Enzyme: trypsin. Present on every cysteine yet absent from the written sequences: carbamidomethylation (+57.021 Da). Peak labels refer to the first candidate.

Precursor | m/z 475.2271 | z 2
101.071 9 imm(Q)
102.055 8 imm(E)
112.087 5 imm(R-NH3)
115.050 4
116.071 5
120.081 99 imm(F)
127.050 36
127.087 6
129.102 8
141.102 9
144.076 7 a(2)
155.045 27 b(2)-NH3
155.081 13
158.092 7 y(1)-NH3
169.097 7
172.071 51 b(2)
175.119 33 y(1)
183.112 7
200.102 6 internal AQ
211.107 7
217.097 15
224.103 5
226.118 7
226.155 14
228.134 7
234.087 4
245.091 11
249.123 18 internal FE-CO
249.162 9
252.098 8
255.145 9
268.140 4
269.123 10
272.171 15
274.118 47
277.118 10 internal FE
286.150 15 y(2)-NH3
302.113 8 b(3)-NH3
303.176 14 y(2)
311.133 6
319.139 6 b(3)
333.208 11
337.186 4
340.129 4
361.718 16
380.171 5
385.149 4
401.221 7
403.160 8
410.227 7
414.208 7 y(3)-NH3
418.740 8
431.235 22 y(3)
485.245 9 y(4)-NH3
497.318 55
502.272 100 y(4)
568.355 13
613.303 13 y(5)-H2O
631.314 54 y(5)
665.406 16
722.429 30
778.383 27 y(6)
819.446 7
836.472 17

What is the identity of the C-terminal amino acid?
It is arginine (R).

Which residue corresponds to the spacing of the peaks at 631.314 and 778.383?
They sit 147.069 apart, and that matches phenylalanine (F) (residue mass 147.068).

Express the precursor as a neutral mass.
Neutral mass: 948.440 Da; formula: (m/z − 1.00728) × 2.

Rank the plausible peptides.
GNFEAQQR
ID confidence: 99%

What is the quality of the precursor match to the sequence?
Referenced to the computed m/z of 475.2279, the error is -1.8 ppm.